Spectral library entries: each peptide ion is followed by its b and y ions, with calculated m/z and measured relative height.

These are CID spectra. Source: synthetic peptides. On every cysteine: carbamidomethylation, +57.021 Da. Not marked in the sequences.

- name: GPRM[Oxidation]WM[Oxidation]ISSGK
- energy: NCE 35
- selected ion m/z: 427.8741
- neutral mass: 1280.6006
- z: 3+
| mz | Rel. Int. [%] | ion |
| :-: | :-: | :-: |
| 204.134 | 2 | y2 |
| 229.613 | 2 | b4++ |
| 246.145 | 2 | y5++ |
| 291.166 | 16 | y3 |
| 311.183 | 5 | b3 |
| 319.663 | 7 | y6++ |
| 322.652 | 14 | b5++ |
| 378.198 | 68 | y4 |
| 396.170 | 57 | b6++ |
| 412.702 | 7 | y7++ |
| 452.712 | 23 | b7++ |
| 458.218 | 5 | b4 |
| 491.282 | 100 | y5 |
| 496.228 | 9 | b8++ |
| 564.270 | 20 | y9++ |
| 568.255 | 5 | b10++ |
| 638.318 | 14 | y6 |
| 644.297 | 7 | b5 |
| 791.333 | 5 | b6 |

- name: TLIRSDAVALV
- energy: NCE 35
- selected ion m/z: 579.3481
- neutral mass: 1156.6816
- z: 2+
| mz | Rel. Int. [%] | ion |
| :-: | :-: | :-: |
| 231.170 | 6 | y2 |
| 302.207 | 6 | y3 |
| 401.276 | 1 | y4 |
| 428.748 | 1 | b8++ |
| 464.267 | 33 | b9++ |
| 484.324 | 1 | b4 |
| 520.809 | 100 | b10++ |
| 757.420 | 3 | b7 |
| 856.489 | 20 | b8 |
| 927.526 | 35 | b9 |
| 943.557 | 2 | y9 |
| 1040.610 | 4 | b10 |

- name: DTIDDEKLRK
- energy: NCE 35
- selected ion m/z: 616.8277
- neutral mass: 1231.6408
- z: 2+
| mz | Rel. Int. [%] | ion |
| :-: | :-: | :-: |
| 217.082 | 9 | b2 |
| 303.214 | 11 | y2 |
| 330.166 | 3 | b3 |
| 337.221 | 6 | y5++ |
| 394.735 | 14 | y6++ |
| 416.298 | 17 | y3 |
| 445.193 | 18 | b4 |
| 452.248 | 12 | y7++ |
| 508.790 | 56 | y8++ |
| 544.393 | 80 | y4 |
| 559.314 | 100 | y9++ |
| 560.220 | 53 | b5 |
| 673.436 | 52 | y5 |
| 689.262 | 8 | b6 |
| 788.462 | 42 | y6 |
| 903.489 | 35 | y7 |
| 930.441 | 9 | b8 |
| 1016.573 | 9 | y8 |
| 1086.543 | 6 | b9 |

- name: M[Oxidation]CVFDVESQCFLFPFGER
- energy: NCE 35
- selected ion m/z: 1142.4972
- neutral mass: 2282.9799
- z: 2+
| mz | Rel. Int. [%] | ion |
| :-: | :-: | :-: |
| 361.183 | 2 | y3 |
| 407.142 | 4 | b3 |
| 508.251 | 2 | y4 |
| 554.210 | 2 | b4 |
| 586.781 | 2 | y9++ |
| 605.304 | 100 | y5 |
| 669.237 | 5 | b5 |
| 752.373 | 71 | y6 |
| 768.305 | 6 | b6 |
| 865.457 | 17 | y7 |
| 897.348 | 8 | b7 |
| 984.380 | 2 | b8 |
| 1012.525 | 13 | y8 |
| 1068.979 | 1 | y17++ |
| 1112.439 | 9 | b9 |
| 1172.556 | 20 | y9 |
| 1272.469 | 5 | b10 |
| 1300.614 | 8 | y10 |
| 1387.646 | 20 | y11 |
| 1419.538 | 5 | b11 |
| 1516.689 | 23 | y12 |
| 1532.622 | 30 | b12 |
| 1615.757 | 10 | y13 |
| 1679.690 | 45 | b13 |
| 1730.784 | 5 | y14 |
| 1877.853 | 5 | y15 |
| 1923.811 | 3 | b15 |
| 1976.921 | 1 | y16 |

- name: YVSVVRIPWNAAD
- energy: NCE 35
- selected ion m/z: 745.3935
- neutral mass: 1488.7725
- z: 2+
| mz | Rel. Int. [%] | ion |
| :-: | :-: | :-: |
| 263.139 | 4 | b2 |
| 276.119 | 1 | y3 |
| 350.171 | 2 | b3 |
| 390.162 | 2 | y4 |
| 449.239 | 2 | b4 |
| 471.743 | 2 | y8++ |
| 548.308 | 5 | b5 |
| 550.816 | 1 | b9++ |
| 576.241 | 3 | y5 |
| 607.838 | 10 | b10++ |
| 614.328 | 9 | y11++ |
| 643.356 | 58 | b11++ |
| 663.862 | 2 | y12++ |
| 673.294 | 90 | y6 |
| 678.875 | 65 | b12++ |
| 704.409 | 23 | b6 |
| 786.378 | 17 | y7 |
| 817.493 | 100 | b7 |
| 914.546 | 3 | b8 |
| 942.479 | 14 | y8 |
| 1041.548 | 13 | y9 |
| 1100.625 | 8 | b9 |
| 1140.616 | 3 | y10 |
| 1214.668 | 6 | b10 |
| 1227.648 | 17 | y11 |
| 1285.705 | 2 | b11 |

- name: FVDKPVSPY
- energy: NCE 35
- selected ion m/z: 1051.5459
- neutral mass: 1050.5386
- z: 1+
| mz | Rel. Int. [%] | ion |
| :-: | :-: | :-: |
| 362.171 | 6 | b3 |
| 366.166 | 9 | y3 |
| 490.266 | 8 | b4 |
| 562.287 | 37 | y5 |
| 587.319 | 5 | b5 |
| 686.387 | 28 | b6 |
| 690.382 | 18 | y6 |
| 773.419 | 100 | b7 |
| 805.409 | 11 | y7 |
| 870.472 | 15 | b8 |

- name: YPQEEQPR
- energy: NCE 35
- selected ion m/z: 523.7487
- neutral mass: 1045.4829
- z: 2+
| mz | Rel. Int. [%] | ion |
| :-: | :-: | :-: |
| 175.119 | 2 | y1 |
| 261.123 | 14 | b2 |
| 272.172 | 27 | y2 |
| 389.182 | 4 | b3 |
| 393.691 | 15 | y6++ |
| 400.230 | 14 | y3 |
| 442.217 | 100 | y7++ |
| 518.225 | 17 | b4 |
| 529.273 | 7 | y4 |
| 647.267 | 7 | b5 |
| 658.315 | 33 | y5 |
| 775.326 | 7 | b6 |
| 786.374 | 37 | y6 |
| 883.427 | 5 | y7 |